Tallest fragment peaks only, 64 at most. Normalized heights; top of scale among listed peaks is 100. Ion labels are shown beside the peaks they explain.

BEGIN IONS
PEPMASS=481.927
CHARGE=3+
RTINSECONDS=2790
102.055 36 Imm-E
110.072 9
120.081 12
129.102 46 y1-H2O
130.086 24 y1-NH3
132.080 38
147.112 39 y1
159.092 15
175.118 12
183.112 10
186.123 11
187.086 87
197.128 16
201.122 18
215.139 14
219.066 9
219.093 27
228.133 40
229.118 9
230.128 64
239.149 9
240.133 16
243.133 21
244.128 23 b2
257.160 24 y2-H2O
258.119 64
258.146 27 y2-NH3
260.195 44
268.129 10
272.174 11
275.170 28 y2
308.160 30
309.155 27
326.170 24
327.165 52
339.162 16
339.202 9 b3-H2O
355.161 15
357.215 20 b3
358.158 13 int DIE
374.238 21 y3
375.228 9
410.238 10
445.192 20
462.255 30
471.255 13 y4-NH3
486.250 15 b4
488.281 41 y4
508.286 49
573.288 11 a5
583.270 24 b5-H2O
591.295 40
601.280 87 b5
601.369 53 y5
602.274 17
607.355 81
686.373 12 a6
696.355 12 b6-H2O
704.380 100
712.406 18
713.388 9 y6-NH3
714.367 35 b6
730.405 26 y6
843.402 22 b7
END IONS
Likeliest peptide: KDIEDLELNVQK
Conf.: 99%
Formula: C62H106N16O23
Matched intensity: 38%
Backbone bonds with an ion: 10 of 11
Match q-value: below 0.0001
Measured neutral mass: 1442.759 Da
Order not fixed by the main ion series: K1-D2

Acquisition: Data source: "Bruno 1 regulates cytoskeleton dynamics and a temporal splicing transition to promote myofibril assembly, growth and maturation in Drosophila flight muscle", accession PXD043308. Sample source (organism): Drosophila melanogaster. Sample conditions: material: flight muscle. Proteolytic enzyme: trypsin. Acquisition: HCD on Q Exactive HF.